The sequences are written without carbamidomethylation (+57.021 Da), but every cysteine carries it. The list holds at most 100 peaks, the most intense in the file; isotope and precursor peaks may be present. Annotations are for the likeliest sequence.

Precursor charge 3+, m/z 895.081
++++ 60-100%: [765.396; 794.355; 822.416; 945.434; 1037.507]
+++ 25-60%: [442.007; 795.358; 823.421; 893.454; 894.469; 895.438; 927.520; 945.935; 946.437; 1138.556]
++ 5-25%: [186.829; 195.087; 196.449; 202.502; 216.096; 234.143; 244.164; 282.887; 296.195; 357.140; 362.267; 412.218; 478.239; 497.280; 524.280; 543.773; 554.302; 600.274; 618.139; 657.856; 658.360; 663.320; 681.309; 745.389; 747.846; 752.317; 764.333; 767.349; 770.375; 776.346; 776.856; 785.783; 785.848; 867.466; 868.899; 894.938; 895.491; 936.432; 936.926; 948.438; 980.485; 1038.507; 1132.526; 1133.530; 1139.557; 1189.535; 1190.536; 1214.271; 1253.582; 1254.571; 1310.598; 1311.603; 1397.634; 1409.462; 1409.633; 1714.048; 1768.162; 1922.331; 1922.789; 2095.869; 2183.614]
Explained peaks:
* 497.280 = y5+
* 554.302 = y6+ +G
* 765.396 = y8+ +PN
* 822.416 = y9+ +G
* 893.454 = y10+ +A
* 980.485 = y11+ +S
* 1037.507 = y12+ +G
* 1138.556 = y13+ +T
* 1253.582 = y14+ +D
* 1310.598 = y15+ +G
* 1397.634 = y16+ +S
* 747.846 = y17++ +P
* 945.434 = y22++
* 195.087 = b2+ +GH
* 478.239 = b5+ +P[+15.9949]GL
* 663.320 = b7+ +QG
* 794.355 = b8+ +M
* 948.438 = b10+ +PG
* 1189.535 = b13+ +PSG
* 767.349 = y18-H2O++
* 936.432 = y22-H2O++
* 764.333 = b17-H2O++
* 216.096 = internal GSA
* 357.140 = internal PSGD
* 412.218 = internal P[+15.9949]GLQ
* 600.274 = internal P[+15.9949]GLQGM
* 795.358 = b8+ M+1
* 823.421 = y9+ M+1
* 936.926 = y22-H2O++ M+1
* 945.935 = y22++ M+1
* 946.437 = y22++ M+2
* 1038.507 = y12+ M+1
* 1139.557 = y13+ M+1
* 1190.536 = b13+ M+1
* 1311.603 = y15+ M+1
Best match: GHP[+15.9949]GLQGMPGPSGPSGDTGSAGPNGPAGPR - leaning, 70% or GHPGLQGM[+15.9949]PGPSGPSGDTGSAGPNGPAGPR - doubtful, 25%
The fragments leave the site open.
Source protein: Collagen, type I, alpha 2 (COL1A2, A0A671TPX8)
Residues: 1015-1044
Organism: Sparus aurata
Measured neutral mass: 2682.221 Da

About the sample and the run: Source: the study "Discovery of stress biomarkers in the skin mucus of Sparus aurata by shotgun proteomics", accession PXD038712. Species of origin: Sparus aurata. Recorded for this sample: material: skin mucus; treatment: hypoxia. The proteins had been digested by trypsin. Data were collected on Q Exactive.